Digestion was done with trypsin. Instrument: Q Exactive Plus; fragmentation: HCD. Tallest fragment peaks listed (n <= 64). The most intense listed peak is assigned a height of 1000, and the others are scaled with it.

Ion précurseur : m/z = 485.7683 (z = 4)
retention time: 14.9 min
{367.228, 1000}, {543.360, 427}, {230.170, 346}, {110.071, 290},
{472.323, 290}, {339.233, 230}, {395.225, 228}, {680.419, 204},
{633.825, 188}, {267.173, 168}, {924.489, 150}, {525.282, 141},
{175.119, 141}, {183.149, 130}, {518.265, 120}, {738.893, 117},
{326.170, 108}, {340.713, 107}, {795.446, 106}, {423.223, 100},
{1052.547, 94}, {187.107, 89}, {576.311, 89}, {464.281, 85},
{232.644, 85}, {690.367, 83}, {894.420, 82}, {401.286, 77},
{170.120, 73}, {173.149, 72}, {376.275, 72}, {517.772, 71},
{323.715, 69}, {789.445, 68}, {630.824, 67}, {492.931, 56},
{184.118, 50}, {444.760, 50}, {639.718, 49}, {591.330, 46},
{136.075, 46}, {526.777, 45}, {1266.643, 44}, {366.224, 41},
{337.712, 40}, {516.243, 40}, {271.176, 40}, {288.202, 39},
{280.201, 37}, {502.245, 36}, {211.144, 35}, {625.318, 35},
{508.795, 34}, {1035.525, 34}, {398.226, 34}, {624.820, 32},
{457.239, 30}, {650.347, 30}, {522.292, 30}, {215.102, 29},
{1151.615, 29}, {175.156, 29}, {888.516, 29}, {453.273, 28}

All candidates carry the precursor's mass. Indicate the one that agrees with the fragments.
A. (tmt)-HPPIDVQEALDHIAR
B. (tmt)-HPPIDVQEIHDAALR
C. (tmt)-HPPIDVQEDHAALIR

The answer is C.

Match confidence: confident, 99%
Explained peaks: imm. H = 110.071; y1 = 175.119; int(PI-CO) = 183.149; b1 2+ = 184.118; int(DV-CO) = 187.107; int(PI) = 211.144; int(DV) = 215.102; tag ion = 230.170; b2 2+ = 232.644; y2-NH3 = 271.176; y2 = 288.202; int(PID) = 326.170; b4 2+ = 337.712; a1 = 339.233; y6 2+ = 340.713; b1 = 367.228; b5 2+ = 395.225; y7 2+ = 398.226; y3 = 401.286; int(PPID) = 423.223; b6 2+ = 444.760; b2 = 464.281; y4 = 472.323; y13 3+ = 492.931; y9-H2O 2+ = 517.772; y9-NH3 2+ = 518.265; int(PPIDV) = 522.292; y14 3+ = 525.282; y9 2+ = 526.777; y5 = 543.360; y10 2+ = 576.311; y11-H2O 2+ = 624.820; y11-H2O 2+ isotope = 625.318; b9 2+ = 630.824; y11 2+ = 633.825; int(PPIDVQ) = 650.347; y6 = 680.419; y12 2+ = 690.367; y13 2+ = 738.893; b5 = 789.445; y7 = 795.446; b6 = 888.516; y8 = 924.489; y9-NH3 = 1035.525; y9 = 1052.547; y10 = 1151.615; y11 = 1266.643